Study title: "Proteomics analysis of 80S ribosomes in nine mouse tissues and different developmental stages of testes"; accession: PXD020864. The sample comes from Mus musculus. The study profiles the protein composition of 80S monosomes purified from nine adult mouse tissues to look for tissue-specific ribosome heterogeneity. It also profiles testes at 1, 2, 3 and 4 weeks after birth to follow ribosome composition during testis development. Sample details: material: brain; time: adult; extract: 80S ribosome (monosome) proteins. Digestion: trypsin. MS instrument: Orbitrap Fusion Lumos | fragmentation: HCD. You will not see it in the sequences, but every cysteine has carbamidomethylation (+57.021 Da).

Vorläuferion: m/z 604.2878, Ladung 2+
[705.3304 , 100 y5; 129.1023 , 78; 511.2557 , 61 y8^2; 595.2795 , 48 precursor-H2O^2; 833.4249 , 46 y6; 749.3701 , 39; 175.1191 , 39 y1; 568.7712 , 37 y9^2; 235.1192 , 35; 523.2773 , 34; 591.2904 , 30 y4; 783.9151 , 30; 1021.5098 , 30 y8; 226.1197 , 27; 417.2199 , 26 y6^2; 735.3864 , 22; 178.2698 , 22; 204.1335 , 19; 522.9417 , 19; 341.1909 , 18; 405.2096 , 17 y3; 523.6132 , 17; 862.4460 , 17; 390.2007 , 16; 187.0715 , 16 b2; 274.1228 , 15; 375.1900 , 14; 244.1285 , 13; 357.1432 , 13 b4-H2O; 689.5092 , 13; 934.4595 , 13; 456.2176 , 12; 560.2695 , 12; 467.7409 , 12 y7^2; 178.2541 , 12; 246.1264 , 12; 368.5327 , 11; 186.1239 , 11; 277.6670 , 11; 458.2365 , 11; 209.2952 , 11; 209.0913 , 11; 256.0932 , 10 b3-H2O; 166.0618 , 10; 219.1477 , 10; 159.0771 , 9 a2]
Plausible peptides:
#1 ADSTKNWTER | 99%
Error: -1.5 ppm
Explained intensity: 45%
Bonds covered: 8 of 9
Species: Mus musculus
Measured neutral mass: 1206.561 Da